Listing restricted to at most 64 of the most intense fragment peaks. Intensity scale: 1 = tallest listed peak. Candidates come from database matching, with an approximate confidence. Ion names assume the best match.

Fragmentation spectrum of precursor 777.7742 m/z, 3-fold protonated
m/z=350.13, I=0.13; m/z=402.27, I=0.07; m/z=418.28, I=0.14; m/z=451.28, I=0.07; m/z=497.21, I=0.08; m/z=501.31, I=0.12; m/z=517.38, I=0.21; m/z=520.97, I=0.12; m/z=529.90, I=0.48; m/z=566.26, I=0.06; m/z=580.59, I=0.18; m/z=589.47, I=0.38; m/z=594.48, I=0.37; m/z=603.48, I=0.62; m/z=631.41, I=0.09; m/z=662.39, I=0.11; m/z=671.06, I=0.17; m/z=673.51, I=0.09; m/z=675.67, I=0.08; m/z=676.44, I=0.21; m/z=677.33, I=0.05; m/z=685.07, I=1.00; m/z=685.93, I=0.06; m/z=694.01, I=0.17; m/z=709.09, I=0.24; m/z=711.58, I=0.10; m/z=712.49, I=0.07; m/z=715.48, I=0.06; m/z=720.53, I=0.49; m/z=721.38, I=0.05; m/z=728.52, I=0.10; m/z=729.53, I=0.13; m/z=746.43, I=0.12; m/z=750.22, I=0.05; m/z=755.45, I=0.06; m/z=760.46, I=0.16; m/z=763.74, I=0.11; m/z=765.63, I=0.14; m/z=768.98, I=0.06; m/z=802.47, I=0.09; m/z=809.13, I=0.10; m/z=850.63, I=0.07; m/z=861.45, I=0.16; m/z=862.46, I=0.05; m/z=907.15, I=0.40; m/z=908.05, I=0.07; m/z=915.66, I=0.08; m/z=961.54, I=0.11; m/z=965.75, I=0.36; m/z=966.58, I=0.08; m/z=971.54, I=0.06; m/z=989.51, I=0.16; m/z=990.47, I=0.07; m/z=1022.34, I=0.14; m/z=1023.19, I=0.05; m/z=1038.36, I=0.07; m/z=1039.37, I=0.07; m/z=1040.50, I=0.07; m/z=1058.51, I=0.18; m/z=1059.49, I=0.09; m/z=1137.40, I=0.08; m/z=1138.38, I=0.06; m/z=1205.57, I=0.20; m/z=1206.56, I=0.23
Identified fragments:
y3	402.27
y4	501.31
y6	715.48
y7	802.47
y8	915.66
y13^2+	694.01
b2	517.38
b11^2+	709.09
b12^2+	765.63
b13^2+	809.13
b16^2+	965.75
b17^2+	1022.34
y13-H2O^2+	685.07
b14-H2O^2+	850.63
b15-H2O^2+	907.15
b10^2+ or a4	673.51
Leading candidate: [TMTpro]-VIIAEDVDGEALSTLVLNR
Chance of being right: 85%
Modifications: a TMTpro tag on the N-terminus
Formula: C96[13C]7H176N24[15N]2O34
Calculated mass: 2330.3018 Da
Error: -0.4 ppm
Matched intensity: 33%
Bond coverage: 8 of 18
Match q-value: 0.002
Protein: 60 kDa heat shock protein, mitochondrial (HSPD1, P10809)
Organism: Homo sapiens

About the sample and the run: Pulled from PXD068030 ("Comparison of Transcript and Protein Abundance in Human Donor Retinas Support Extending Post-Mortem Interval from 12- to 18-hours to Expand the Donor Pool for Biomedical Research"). The sample was prepared from Homo sapiens. Recorded for this sample: material: retina (macular punch inferior to fovea); mixed in multiplex: post-mortem interval 12 h and 18 h, 7 donors; fraction: high pH fraction 25% acetonitrile. The digesting enzyme was trypsin. Fragmentation: CID; instrument: Orbitrap Eclipse. The fragment scans are low resolution (about ±0.5 m/z).